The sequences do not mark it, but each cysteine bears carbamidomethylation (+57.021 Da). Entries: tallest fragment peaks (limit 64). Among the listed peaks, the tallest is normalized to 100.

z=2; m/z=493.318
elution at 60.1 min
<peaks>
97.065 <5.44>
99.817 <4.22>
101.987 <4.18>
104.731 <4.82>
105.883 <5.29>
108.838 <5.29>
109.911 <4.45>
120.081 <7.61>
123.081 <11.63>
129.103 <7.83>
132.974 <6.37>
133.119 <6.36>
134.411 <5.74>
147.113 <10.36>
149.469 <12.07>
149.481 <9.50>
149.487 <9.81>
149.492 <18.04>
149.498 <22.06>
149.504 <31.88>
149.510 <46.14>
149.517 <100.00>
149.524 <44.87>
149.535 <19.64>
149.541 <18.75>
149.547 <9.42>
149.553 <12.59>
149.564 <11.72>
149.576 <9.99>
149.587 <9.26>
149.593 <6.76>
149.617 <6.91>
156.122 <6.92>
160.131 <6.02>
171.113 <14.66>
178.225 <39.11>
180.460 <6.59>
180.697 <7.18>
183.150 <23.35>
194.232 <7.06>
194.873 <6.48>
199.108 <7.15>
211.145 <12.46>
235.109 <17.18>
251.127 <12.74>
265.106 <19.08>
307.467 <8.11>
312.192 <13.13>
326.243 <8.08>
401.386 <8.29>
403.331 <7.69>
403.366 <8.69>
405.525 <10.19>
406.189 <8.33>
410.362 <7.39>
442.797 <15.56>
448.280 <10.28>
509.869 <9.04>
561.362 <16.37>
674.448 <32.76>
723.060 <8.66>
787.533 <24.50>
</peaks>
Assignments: y1 +K at 147.113 | y4 +TSL at 448.280 | y5 +L at 561.362 | y6 +L at 674.448 | y7 +I at 787.533 | y8^2 +P at 442.797 | b2 +TP at 199.108 | b3 +I at 312.192 | y1-H2O at 129.103 | a2 at 171.113
Proposed sequence: TPILLTSLK
Est. probability: 0.99
Molecular formula: C46H84N10O13
Bonds covered: 6 of 8
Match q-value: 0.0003
Source protein: VPS13 domain-containing protein, putative (PBANKA_1359300, A0A509AQW2)
Taxon: Plasmodium berghei
Stretches of unproven order: T6-L8

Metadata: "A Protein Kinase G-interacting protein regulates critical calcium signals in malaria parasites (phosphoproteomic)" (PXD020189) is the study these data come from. The specimen is from Plasmodium berghei ANKA. Experimental condition: strain: ANKA. Digestion protease: trypsin. Spectra were acquired on Orbitrap Fusion Lumos.